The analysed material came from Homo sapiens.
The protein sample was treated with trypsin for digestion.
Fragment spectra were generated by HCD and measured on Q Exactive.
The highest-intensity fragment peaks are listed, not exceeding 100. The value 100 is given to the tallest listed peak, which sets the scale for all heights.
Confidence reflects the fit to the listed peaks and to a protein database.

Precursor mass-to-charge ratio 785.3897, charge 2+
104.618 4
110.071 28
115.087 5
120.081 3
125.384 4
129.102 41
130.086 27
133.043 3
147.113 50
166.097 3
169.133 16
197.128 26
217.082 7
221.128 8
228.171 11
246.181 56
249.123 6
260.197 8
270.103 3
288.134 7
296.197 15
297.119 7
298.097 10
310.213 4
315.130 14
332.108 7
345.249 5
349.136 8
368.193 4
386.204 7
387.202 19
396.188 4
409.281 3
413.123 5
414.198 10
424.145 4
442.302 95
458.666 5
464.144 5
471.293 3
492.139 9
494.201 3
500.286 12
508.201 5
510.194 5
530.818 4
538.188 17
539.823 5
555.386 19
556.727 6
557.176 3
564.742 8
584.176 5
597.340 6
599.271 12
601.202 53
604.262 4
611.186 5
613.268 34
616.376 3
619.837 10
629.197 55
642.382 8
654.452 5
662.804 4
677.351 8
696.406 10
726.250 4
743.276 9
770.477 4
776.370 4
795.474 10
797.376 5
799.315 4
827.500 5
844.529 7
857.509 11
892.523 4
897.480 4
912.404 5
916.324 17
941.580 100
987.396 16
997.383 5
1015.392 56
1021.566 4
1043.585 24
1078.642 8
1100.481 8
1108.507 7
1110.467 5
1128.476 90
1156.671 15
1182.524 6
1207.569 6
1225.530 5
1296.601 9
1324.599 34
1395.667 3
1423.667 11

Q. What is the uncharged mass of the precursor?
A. Evaluating 2 × (m/z − 1.00728) gives 1568.765 Da.

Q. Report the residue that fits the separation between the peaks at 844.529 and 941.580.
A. Observed 97.051, residue mass 97.053, matched to proline (P).

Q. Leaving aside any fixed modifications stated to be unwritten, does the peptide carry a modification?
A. Yes, the peptide bears carbamidomethylation on C4 and oxidation to kynurenine on W7.

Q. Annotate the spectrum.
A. 147.113 (y1); 246.181 (y2); 345.249 (y3); 442.302 (y4); 555.386 (y5); 654.452 (y6); 844.529 (y7); 941.580 (y8); 471.293 (y8++); 1078.642 (y9); 539.823 (y9++); 619.837 (y10++); 677.351 (y11++); 217.082 (b2); 332.108 (b3); 492.139 (b4); 629.197 (b5); 726.250 (b6); 916.324 (b7); 458.666 (b7++); 1015.392 (b8); 508.201 (b8++); 1128.476 (b9); 564.742 (b9++); 1225.530 (b10); 613.268 (b10++); 1324.599 (b11); 662.804 (b11++); 1423.667 (b12); 129.102 (y1-H2O); 130.086 (y1-NH3); 228.171 (y2-H2O); 827.500 (y7-NH3); 611.186 (b5-H2O); 997.383 (b8-H2O); 1110.467 (b9-H2O); 604.262 (b10-H2O++); 464.144 (a4); 601.202 (a5); 987.396 (a8); 1100.481 (a9); 1296.601 (a11); 1395.667 (a12); 169.133 (int. PV-CO); 197.128 (int. PV); 270.103 (int. C[Carbamidomethyl]H-CO); 288.134 (int. PW[Trp->Kynurenin]); 296.197 (int. PVV); 298.097 (int. C[Carbamidomethyl]H); 310.213 (int. VLP); 387.202 (int. PW[Trp->Kynurenin]V); 409.281 (int. VLPV); 413.123 (int. DC[Carbamidomethyl]H); 500.286 (int. PW[Trp->Kynurenin]VL); 597.340 (int. PW[Trp->Kynurenin]VLP); 696.406 (int. PW[Trp->Kynurenin]VLPV); 110.071 (imm H); 133.043 (imm C(cam))

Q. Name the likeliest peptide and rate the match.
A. TDDC[Carbamidomethyl]HPW[Trp->Kynurenin]VLPVVK (fairly high, 90%)